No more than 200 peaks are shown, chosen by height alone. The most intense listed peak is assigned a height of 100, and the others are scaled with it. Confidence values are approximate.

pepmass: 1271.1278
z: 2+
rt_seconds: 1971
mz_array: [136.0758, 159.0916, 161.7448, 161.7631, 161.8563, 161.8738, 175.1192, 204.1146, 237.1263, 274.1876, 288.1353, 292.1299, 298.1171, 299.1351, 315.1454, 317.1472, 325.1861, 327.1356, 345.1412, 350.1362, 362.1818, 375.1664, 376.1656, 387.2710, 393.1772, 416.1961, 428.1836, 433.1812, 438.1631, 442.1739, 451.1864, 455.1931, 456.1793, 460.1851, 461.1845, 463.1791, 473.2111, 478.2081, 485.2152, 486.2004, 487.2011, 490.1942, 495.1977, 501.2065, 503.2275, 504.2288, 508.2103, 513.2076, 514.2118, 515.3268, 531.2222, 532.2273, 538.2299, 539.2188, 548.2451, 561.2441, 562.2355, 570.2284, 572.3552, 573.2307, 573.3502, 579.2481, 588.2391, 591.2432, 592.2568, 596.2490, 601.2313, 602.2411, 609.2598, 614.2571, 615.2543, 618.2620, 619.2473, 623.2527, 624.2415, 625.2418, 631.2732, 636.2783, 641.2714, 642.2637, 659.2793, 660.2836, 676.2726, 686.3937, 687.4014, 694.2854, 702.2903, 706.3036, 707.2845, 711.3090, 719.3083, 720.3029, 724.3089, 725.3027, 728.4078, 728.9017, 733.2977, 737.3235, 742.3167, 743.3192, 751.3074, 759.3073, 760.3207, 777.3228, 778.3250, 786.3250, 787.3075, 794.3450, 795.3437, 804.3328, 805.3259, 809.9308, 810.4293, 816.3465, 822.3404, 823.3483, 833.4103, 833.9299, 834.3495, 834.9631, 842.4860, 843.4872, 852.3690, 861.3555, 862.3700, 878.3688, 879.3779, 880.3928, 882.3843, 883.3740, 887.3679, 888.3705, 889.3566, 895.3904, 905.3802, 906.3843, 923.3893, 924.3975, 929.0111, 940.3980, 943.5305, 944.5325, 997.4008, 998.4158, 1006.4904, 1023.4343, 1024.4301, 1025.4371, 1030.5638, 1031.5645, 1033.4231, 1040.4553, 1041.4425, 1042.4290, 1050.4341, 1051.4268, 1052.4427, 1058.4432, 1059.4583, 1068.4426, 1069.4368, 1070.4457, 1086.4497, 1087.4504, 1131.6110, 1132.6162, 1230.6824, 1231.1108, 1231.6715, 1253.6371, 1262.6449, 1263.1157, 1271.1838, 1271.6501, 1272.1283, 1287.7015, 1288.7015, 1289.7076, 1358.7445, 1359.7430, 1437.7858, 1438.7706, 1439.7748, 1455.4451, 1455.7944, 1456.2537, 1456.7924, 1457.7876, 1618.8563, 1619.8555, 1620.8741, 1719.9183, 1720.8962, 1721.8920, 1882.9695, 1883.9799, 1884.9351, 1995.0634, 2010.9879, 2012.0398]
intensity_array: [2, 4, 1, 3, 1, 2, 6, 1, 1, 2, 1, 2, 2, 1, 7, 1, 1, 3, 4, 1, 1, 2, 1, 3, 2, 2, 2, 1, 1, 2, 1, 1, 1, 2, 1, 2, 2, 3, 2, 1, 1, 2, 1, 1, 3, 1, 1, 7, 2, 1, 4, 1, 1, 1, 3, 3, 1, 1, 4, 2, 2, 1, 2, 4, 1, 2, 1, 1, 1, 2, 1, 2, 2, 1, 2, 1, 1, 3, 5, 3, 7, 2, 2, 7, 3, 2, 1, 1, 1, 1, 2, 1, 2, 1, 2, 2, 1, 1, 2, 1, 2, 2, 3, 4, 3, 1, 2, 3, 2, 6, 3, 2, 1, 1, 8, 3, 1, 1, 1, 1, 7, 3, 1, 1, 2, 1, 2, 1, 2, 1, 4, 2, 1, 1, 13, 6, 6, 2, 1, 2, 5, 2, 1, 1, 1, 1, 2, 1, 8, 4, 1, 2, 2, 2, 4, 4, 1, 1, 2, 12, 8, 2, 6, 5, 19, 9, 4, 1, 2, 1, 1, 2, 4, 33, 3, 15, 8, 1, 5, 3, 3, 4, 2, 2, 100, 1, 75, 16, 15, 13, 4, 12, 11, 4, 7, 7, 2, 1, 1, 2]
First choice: ADGTWQYTYPAGVTSTGVNGQLVR
Assignment confidence: 99%
Theoretical neutral mass: 2540.2296 Da
Intensity explained: 67%
Backbone bonds with an ion: 19 of 23
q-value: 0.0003
Source protein: Beta-agarase (Celly_2860, F0RBM7)
Position in protein: 269-292
Measured neutral mass: 2540.241 Da
Order not shown by the fragments: A1-T4, G17-V18
Peak assignments:
1455.7944  y15
1456.7924  y15 isotope
1131.6110  y11
1457.7876  y15 2nd isotope
1287.7015  y13
1618.8563  y16
1619.8555  y16 isotope
905.3802  b8-H2O
1719.9183  y17
1068.4426  b9-H2O
1132.6162  y11 isotope
1288.7015  y13 isotope
1030.5638  y10
1069.4368  b9-H2O isotope
822.3404  b7
513.2076  b5-H2O
1883.9799  y18 isotope
315.1454  int WQ
659.2793  b6
1882.9695  y18
842.4860  y8
686.3937  y6
1086.4497  b9
804.3328  b7-H2O
906.3843  b8-H2O isotope
923.3893  b8
175.1192  y1
641.2714  b6-H2O
1358.7445  y14
943.5305  y9
1087.4504  b9 isotope
345.1412  b4
159.0916  Imm-W
1230.6824  y12
531.2222  b5
1438.7706  y15-NH3
1031.5645  y10 isotope
572.3552  y5
503.2275  a5
478.2081  int WQY
794.3450  a7
1359.7430  y14 isotope
1437.7858  y15-H2O
823.3483  b7 isotope
687.4014  y6 isotope
387.2710  y3
843.4872  y8 isotope
375.1664  int QYT-H2O
473.2111  int GTWQ
660.2836  b6 isotope
1439.7748  y15-NH3 isotope
514.2118  b5-H2O isotope
924.3975  b8 isotope
393.1772  int QYT
460.1851  int DGTW
274.1876  y2
795.3437  a7 isotope
944.5325  y9 isotope
1070.4457  b9-H2O 2nd isotope
428.1836  int YTY
136.0758  Imm-Y
809.9308  y16(2+)
292.1299  int QY
416.1961  int TWQ
1289.7076  y13 2nd isotope
895.3904  a8
515.3268  y4
504.2288  a5 isotope
810.4293  y16(2+) isotope
532.2273  b5 isotope
325.1861  int PAGV
288.1353  int TW
317.1472  a4

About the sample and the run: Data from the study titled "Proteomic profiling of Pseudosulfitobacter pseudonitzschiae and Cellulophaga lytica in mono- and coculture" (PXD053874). Organisms in this study: Cellulophaga lytica and Pseudosulfitobacter pseudonitzschiae. Conditions of this sample: material: cells from agar colonies; medium: RMAR agar (1.2% agar). The sample was digested using trypsin. Acquired on Orbitrap Exploris 480 with HCD.